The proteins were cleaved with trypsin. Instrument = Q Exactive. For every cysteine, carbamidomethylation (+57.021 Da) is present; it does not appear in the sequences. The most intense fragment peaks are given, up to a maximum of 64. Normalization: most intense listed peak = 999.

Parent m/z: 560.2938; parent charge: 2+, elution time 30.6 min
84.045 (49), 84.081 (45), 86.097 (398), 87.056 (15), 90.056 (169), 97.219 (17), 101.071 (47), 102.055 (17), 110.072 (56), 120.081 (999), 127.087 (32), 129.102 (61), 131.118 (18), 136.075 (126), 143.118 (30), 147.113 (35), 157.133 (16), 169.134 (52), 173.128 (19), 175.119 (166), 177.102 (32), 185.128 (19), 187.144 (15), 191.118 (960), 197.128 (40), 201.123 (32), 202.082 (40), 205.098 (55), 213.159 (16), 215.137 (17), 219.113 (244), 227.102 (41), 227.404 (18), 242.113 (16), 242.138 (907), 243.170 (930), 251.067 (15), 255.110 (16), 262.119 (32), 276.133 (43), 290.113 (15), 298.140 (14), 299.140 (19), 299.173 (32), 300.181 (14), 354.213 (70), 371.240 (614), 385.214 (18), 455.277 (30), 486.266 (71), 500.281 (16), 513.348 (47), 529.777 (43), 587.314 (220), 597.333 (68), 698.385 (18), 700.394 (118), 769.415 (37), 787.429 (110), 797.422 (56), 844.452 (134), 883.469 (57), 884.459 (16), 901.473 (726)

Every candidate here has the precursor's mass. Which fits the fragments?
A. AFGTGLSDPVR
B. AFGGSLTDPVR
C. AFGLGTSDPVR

B, sequence AFGGSLTDPVR.

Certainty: secure, 99%
Fragment matches: 86.10 -> imm(L/I); 120.08 -> imm(F); 169.13 -> internal PV-CO; 173.13 -> internal SL-CO; 175.12 -> y1; 177.10 -> internal FG-CO; 187.14 -> internal LT-CO; 191.12 -> a2; 197.13 -> internal PV; 201.12 -> internal SL; 202.08 -> internal GGS; 205.10 -> internal FG; 215.14 -> internal LT; 219.11 -> b2; 262.12 -> internal FGG; 276.13 -> b3; 354.21 -> y3-NH3; 371.24 -> y3; 385.21 -> y7-H2O++; 486.27 -> y4; 587.31 -> y5; 700.39 -> y6; 769.42 -> y7-H2O; 787.43 -> y7; 844.45 -> y8; 883.47 -> y9-H2O; 901.47 -> y9